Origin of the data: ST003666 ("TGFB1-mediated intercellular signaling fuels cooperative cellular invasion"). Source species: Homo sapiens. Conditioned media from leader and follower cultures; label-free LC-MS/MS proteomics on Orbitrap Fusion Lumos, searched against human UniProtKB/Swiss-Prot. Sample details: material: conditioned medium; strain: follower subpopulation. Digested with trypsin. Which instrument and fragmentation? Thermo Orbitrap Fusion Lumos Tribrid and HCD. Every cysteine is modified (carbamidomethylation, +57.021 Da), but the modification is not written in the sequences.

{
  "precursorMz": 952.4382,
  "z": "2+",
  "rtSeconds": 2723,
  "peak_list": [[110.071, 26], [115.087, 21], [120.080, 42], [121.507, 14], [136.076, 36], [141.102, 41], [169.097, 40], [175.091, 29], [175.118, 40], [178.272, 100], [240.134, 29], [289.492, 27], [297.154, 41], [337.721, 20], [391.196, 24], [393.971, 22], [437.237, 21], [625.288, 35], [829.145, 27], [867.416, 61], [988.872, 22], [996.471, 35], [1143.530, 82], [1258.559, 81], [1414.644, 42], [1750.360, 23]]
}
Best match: YSPAAGVDFELESFSER (near certain)
Mods: none; Molecular formula: C85H122N20O30; Intensity explained: 64%; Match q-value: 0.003; Taxon: Homo sapiens; Order not fixed by the main ion series: Y1-A5, G6-V7, L11-E12, S13-F14, S15-E16
Assigned peaks: [(120.080, "immonium F"), (136.076, "immonium Y"), (141.102, "internal PA-CO"), (169.097, "internal PA"), (175.118, "y1"), (240.134, "internal PAA"), (297.154, "internal PAAG"), (391.196, "y3"), (625.288, "y5"), (867.416, "y7"), (996.471, "y8"), (1143.530, "y9"), (1258.559, "y10"), (1414.644, "y12")]